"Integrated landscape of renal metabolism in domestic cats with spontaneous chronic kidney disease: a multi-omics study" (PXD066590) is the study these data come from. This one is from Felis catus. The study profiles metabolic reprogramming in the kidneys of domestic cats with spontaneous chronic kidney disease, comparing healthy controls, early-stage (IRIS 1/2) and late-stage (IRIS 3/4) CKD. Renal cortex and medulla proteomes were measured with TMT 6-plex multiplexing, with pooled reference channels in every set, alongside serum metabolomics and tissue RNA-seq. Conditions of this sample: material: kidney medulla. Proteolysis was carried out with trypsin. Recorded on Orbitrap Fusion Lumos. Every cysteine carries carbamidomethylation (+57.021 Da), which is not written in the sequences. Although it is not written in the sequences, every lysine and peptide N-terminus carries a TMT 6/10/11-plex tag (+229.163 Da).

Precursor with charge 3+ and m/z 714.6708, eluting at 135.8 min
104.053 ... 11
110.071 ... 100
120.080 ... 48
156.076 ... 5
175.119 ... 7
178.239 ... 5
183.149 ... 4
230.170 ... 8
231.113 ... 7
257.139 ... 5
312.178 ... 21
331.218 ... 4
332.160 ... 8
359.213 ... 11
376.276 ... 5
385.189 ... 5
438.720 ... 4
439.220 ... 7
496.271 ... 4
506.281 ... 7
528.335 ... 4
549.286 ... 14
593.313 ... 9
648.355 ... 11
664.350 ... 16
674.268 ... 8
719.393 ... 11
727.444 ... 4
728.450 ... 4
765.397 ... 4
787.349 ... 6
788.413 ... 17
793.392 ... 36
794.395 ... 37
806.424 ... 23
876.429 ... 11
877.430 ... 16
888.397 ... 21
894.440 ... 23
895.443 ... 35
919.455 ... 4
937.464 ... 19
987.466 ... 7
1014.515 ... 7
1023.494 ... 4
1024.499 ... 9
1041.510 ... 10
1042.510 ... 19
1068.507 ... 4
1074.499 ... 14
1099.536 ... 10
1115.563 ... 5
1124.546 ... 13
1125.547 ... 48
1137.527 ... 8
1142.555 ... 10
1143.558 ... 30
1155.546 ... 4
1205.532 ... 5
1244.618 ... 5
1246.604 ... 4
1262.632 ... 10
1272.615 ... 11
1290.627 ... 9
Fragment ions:
ion	m/z
y1 +R	175.119
y2 +H	312.178
y5 +SCD	674.268
y6 +L	787.349
y7 +T	888.397
y8 +V	987.466
y9 +S	1074.499
y10 +M	1205.532
b3 +GFD	549.286
b4 +V	648.355
b5 +A	719.393
b6 +S	806.424
b7 +M	937.464
b8 +M	1068.507
b9 +S	1155.546
b6-18	788.413
b7-18	919.455
b9-18	1137.527
imm. M	104.053
imm. H	110.071
imm. F	120.080
cleaved tag	230.170
Putative IDs:
1. GFDVASMMSVTLSCDHR	almost certain
Modified residues: only the fixed ones
Formula: C86[13C]4H145N24[15N]O29S3
Theoretical neutral mass: 2140.9907 Da
Explained intensity: 43%
Backbone bonds with an ion: 12 of 16
Source protein: Acetyltransferase component of pyruvate dehydrogenase complex (DLAT, A0ABI7ZC99)
Location: 605-621
Species: Felis catus